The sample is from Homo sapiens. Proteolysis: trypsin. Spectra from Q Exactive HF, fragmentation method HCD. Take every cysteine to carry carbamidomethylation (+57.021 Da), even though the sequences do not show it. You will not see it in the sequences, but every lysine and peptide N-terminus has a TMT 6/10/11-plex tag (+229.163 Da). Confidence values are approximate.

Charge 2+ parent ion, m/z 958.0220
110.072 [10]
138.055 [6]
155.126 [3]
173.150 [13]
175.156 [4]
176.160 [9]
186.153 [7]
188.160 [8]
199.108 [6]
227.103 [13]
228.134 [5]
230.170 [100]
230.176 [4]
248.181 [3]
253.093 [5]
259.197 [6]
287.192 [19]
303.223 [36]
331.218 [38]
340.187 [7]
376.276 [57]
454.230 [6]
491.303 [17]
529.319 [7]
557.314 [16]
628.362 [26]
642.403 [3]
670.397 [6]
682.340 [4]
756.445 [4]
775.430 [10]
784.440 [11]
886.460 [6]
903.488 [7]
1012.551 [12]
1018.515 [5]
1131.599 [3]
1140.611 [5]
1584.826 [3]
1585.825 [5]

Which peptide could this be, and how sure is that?
  TPELNLDQFHDK - near certain

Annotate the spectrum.
- whole tag, 230.170
- y1, 376.276
- b1, 331.218
- a1, 303.223
- y3, 628.362
- y2, 491.303
- b3, 557.314
- internal PE, 227.103
- b7, 1012.551
- b5, 784.440
- imm H, 110.072
- y4, 775.430
- y5, 903.488
- a3, 529.319
- internal PEL, 340.187
- y5-NH3, 886.460
- internal PE-CO, 199.108
- internal PELN, 454.230
- b4, 670.397
- y6, 1018.515
- b8, 1140.611
- y11 isotope, 1585.825
- internal HD, 253.093
- internal LN, 228.134
- internal PELNLD, 682.340
- a5, 756.445
- y11, 1584.826
- y7, 1131.599
- a4, 642.403

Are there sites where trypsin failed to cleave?
The peptide contains none.

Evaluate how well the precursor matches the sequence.
m/z (calc) = 958.0199; error = +2.2 ppm.

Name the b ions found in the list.
b1, b3, b4, b5, b7 and b8.